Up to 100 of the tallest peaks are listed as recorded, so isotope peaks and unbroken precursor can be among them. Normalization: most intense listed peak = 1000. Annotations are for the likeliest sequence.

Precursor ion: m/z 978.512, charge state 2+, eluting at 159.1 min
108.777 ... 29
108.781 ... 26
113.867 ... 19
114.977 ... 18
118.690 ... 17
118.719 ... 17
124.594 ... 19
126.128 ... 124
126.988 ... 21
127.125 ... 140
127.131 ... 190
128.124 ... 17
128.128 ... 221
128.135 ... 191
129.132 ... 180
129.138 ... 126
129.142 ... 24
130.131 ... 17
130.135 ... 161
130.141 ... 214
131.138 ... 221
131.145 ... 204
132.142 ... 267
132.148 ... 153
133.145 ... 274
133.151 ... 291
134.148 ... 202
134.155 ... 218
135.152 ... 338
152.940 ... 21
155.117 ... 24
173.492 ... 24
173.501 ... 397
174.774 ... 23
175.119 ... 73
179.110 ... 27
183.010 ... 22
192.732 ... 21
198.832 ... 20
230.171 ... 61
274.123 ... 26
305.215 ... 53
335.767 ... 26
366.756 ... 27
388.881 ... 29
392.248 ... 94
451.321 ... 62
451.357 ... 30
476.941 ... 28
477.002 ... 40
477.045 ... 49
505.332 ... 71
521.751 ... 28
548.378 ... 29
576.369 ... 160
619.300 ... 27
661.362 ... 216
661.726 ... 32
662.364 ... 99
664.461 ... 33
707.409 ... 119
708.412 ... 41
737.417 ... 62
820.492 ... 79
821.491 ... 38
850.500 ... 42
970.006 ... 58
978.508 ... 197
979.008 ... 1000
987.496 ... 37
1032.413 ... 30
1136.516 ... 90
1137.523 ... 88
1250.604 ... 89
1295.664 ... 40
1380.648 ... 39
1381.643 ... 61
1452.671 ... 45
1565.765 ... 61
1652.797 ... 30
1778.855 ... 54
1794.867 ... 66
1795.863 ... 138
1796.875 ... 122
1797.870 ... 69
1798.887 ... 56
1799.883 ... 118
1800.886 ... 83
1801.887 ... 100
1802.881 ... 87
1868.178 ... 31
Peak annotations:
m/z 175.119: y1+
m/z 661.362: y6+
m/z 1136.516: y11+
m/z 1380.648: y13+
m/z 392.248: b1+
m/z 505.332: b2+
m/z 576.369: b3+
m/z 707.409: b4+
m/z 820.492: b5+
m/z 1295.664: b10+
m/z 548.378: a3+
m/z 970.006: precursor-NH3++
m/z 978.508: precursor++
m/z 305.215: tag ion
m/z 126.128: reporter ion
m/z 127.125: reporter ion
m/z 127.131: reporter ion
m/z 128.124: reporter ion
m/z 128.128: reporter ion
m/z 128.135: reporter ion
m/z 129.132: reporter ion
m/z 129.138: reporter ion
m/z 129.142: reporter ion
m/z 130.131: reporter ion
m/z 130.135: reporter ion
m/z 130.141: reporter ion
m/z 131.138: reporter ion
m/z 131.145: reporter ion
m/z 132.142: reporter ion
m/z 132.148: reporter ion
m/z 133.145: reporter ion
m/z 133.151: reporter ion
m/z 134.148: reporter ion
m/z 134.155: reporter ion
m/z 135.152: reporter ion
m/z 662.364: y6+ M+1
m/z 708.412: b4+ M+1
m/z 821.491: b5+ M+1
m/z 1137.523: y11+ M+1
m/z 1381.643: y13+ M+1
Candidate: (+304.21)-SLAMLGSSEDNTALSR
Probability: 90%
Modifications: a TMTpro tag on the N-terminus | Explained intensity: 60% | Order not shown by the fragments: G6-D10, N11-S15

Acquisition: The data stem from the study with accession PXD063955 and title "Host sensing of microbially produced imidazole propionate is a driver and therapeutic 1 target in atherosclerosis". This sample is of Mus musculus origin. Cells lysed in 2% SDS/TCEP buffer with protease and phosphatase inhibitors, boiled, clarified; protein digested and analysed by LC-MS/MS on an Orbitrap Fusion, likely isobaric-labelled multiplexes with peptide fractions. Digestion of the proteins employed trypsin. Mass spectrometer: Orbitrap Fusion. Fragmentation method: HCD.